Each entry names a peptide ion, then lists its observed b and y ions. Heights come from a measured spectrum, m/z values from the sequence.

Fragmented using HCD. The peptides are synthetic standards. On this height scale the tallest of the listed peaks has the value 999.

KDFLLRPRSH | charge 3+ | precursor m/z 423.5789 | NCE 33
156.077 = 130 [y1]
243.109 = 30 [y2]
383.228 = 30 [y6(2+)]
435.763 = 20 [b7(2+)]
439.770 = 60 [y7(2+)]
496.263 = 110 [y4]
513.304 = 440 [y8(2+)]
513.814 = 240 [b8(2+)]
570.817 = 999 [y9(2+)]

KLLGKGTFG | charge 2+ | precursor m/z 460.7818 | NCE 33
223.108 = 419 [y2]
242.186 = 193 [b2]
299.208 = 161 [b6(2+)]
355.270 = 129 [b3]
412.292 = 97 [b4]
509.272 = 290 [y5]
540.387 = 64 [b5]
566.293 = 644 [y6]
597.408 = 32 [b6]
679.377 = 999 [y7]
698.456 = 64 [b7]
792.461 = 419 [y8]

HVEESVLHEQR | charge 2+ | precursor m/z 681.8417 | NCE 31
175.119 = 60 [y1]
237.135 = 589 [b2]
303.178 = 130 [y2]
366.177 = 40 [b3]
432.220 = 60 [y3]
495.220 = 70 [b4]
563.778 = 30 [y9(2+)]
569.279 = 160 [y4]
582.252 = 50 [b5]
613.312 = 90 [y10(2+)]
681.320 = 170 [b6]
781.432 = 50 [y6]
794.404 = 70 [b7]
868.464 = 170 [y7]
931.463 = 10 [b8]
997.506 = 220 [y8]
1060.506 = 60 [b9]
1126.549 = 999 [y9]
1225.617 = 250 [y10]